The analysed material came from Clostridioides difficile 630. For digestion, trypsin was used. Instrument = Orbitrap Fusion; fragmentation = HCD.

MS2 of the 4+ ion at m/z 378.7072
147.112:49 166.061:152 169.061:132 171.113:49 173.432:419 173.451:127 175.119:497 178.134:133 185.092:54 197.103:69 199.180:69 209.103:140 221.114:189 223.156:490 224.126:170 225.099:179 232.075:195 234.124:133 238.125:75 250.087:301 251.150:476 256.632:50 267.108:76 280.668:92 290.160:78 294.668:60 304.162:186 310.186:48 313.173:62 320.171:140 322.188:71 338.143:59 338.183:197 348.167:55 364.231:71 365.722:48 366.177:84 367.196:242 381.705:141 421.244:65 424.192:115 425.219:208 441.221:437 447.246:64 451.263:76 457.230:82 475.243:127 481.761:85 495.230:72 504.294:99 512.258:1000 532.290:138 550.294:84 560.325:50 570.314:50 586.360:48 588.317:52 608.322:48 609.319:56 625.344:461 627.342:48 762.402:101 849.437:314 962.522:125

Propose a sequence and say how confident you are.
EGLLHISHIAHER
Est. probability: 0.99
Next best: n/a

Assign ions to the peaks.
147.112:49 [?] 166.061:152 [?] 169.061:132 [b2-18] 171.113:49 [int(GL)] 173.432:419 [?] 173.451:127 [?] 175.119:497 [y1] 178.134:133 [?] 185.092:54 [?] 197.103:69 [int(SH-28)] 199.180:69 [?] 209.103:140 [int(AH)] 221.114:189 [y3(2+)] 223.156:490 [int(LH-28)] 224.126:170 [?] 225.099:179 [int(SH)] 232.075:195 [?] 234.124:133 [?] 238.125:75 [?] 250.087:301 [?] 251.150:476 [int(LH)] 256.632:50 [y4(2+)] 267.108:76 [int(HE)] 280.668:92 [?] 290.160:78 [?] 294.668:60 [?] 304.162:186 [y2] 310.186:48 [?] 313.173:62 [y5(2+)] 320.171:140 [int(HIS-18)] 322.188:71 [int(HIA)] 338.143:59 [?] 338.183:197 [int(HIS)] 348.167:55 [?] 364.231:71 [int(LLH)] 365.722:48 [?] 366.177:84 [?] 367.196:242 [y9(3+)] 381.705:141 [y6(2+)] 421.244:65 [?] 424.192:115 [y3-17] 425.219:208 [y7(2+)] 441.221:437 [y3] 447.246:64 [?] 451.263:76 [?] 457.230:82 [?] 475.243:127 [int(HISH)] 481.761:85 [y8(2+)] 495.230:72 [y4-17] 504.294:99 [?] 512.258:1000 [y4] 532.290:138 [b5-18] 550.294:84 [b5] 560.325:50 [?] 570.314:50 [?] 586.360:48 [?] 588.317:52 [?] 608.322:48 [y5-17] 609.319:56 [?] 625.344:461 [y5] 627.342:48 [?] 762.402:101 [y6] 849.437:314 [y7] 962.522:125 [y8]

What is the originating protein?
Polyribonucleotide nucleotidyltransferase (pnp, Q18BI4), residues 648 to 660.

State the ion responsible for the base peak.
mz=512.258; ion=y4; description=the last 4 residues (AHER), charge 1+